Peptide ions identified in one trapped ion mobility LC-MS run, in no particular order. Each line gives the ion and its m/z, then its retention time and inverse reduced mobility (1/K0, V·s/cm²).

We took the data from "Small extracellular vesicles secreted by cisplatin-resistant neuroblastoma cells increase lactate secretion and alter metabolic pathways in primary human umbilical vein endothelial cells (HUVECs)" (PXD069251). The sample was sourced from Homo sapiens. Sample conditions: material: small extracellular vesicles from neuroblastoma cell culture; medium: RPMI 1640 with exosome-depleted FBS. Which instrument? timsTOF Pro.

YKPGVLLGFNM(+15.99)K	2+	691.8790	28.1	0.992
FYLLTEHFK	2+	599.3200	33.0	0.941
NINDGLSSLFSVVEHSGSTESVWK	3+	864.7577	53.8	0.943
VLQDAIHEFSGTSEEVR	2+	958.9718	30.1	1.159
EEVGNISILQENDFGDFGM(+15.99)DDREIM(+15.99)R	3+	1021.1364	43.0	1.042
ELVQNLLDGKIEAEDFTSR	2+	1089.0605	43.6	1.211
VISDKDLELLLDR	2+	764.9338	40.8	1.069
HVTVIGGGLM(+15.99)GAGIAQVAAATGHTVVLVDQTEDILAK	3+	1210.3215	53.0	1.189
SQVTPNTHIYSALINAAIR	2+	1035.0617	40.7	1.199
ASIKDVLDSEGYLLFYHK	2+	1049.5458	47.9	1.237
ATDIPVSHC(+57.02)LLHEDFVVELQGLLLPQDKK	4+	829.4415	52.7	1.066
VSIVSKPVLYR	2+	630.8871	23.3	0.963
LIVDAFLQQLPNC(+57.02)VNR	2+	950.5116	50.5	1.136
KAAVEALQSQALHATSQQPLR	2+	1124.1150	25.2	1.333
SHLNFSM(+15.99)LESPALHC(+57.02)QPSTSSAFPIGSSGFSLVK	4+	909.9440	44.1	1.125
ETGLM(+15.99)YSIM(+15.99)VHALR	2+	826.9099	30.1	1.071
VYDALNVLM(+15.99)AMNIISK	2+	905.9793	56.9	1.103